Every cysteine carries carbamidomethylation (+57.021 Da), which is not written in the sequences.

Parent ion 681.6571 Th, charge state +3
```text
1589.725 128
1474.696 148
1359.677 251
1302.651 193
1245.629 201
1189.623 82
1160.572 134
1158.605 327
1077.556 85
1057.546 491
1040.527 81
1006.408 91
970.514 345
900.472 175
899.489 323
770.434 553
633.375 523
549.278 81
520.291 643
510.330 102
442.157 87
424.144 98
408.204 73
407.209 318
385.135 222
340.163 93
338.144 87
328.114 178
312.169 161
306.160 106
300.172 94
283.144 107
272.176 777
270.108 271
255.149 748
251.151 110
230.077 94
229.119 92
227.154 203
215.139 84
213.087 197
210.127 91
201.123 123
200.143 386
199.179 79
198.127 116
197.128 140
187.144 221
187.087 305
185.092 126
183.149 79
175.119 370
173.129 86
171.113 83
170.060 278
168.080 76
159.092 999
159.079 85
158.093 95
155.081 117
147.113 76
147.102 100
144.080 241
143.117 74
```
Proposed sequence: WLGPDDGGSTSAEHLLTMR
Reliability: high, 99%
Modified residues: none
Monoisotopic mass: 2041.9527 Da
Cleavages seen: 15 of 18
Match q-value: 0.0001
Protein match: Isotrichodermin C-15 hydroxylase (MMYC01_203807, A0A175W837)
Position in protein: 413-431
Protein's organism: Madurella mycetomatis
Neutral mass: 2041.949 Da
Residues whose order the peaks leave open: W1-L2, G3-P4, A12-E13
Interpreted peaks:
internal LG-CO 143.117
internal GP 155.081
y1-NH3 158.093
internal SA 159.079
imm W 159.092
internal LG 171.113
y1 175.119
internal PD-CO 185.092
internal LT-CO 187.144
internal LT-H2O 197.128
internal PD 213.087
internal LT 215.139
internal DGG 230.077
internal HL 251.151
internal GPD 270.108
a2 272.176
b2 300.172
y2 306.160
internal PDD 328.114
internal AEH 338.144
internal GPDD 385.135
y3 407.209
internal PDDGG 442.157
y4 520.291
y5 633.375
y6 770.434
y8 970.514
y9-NH3 1040.527
y9 1057.546
y10 1158.605
y11 1245.629
y12 1302.651
y13 1359.677
y14 1474.696
y15 1589.725

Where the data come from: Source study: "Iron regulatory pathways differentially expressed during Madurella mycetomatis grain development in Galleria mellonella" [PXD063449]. Sample organism: Madurella mycetomatis. Experimental condition: strain: MM55; material: mycelia; treatment: iron limitation; time: 7 days; medium: iron-deplete yeast nitrogen base with glucose and glutamine, pH 6.5; extract: SDS lysate, FASP tryptic digest. The digestion used trypsin. Note that the data were acquired on Q Exactive with HCD fragmentation.